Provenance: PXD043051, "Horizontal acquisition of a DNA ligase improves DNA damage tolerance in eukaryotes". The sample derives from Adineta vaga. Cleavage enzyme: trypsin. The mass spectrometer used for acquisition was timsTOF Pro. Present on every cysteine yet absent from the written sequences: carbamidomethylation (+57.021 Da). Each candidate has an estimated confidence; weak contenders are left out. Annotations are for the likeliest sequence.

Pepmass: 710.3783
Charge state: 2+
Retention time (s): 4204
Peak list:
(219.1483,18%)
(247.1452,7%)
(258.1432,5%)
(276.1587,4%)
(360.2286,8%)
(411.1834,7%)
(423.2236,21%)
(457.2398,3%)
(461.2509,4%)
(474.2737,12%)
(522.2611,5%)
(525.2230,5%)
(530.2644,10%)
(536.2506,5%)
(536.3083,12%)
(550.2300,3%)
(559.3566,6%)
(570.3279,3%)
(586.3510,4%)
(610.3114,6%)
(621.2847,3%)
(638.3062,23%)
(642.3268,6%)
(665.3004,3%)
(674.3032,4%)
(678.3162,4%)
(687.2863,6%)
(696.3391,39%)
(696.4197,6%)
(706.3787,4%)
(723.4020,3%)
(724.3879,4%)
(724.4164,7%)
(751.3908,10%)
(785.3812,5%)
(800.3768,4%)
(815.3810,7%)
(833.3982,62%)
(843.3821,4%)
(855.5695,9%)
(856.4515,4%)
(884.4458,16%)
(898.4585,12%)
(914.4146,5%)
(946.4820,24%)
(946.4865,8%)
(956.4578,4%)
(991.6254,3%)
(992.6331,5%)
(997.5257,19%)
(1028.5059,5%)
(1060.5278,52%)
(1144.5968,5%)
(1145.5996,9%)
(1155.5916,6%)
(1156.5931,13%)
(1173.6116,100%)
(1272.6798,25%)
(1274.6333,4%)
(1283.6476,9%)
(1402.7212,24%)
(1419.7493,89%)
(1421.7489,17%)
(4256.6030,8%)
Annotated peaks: a2 = 219.15, b2 = 247.15, y2-H2O = 258.14, y2 = 276.16, b3 = 360.23, int. LHC = 411.18, y3 = 423.22, b4-NH3 = 457.24, b4 = 474.27, int. NLHC = 525.22, y4 = 536.31, int. CIFE = 550.23, b5-NH3 = 570.33, y5 = 696.34, a6 = 696.42, b6 = 724.42, y6-H2O = 815.38, y6 = 833.40, a7 = 856.45, b7 = 884.45, y7 = 946.48, b8 = 997.53, y8 = 1060.53, b9 = 1144.60, y9-H2O = 1155.59, y9-NH3 = 1156.59, y9 = 1173.61, y10 = 1272.68, prec = 1419.75
Peptide candidates: {"FVLNLHCIFEK": "99%"}
Bonds covered: 9 of 10
Precursor neutral mass: 1418.742 Da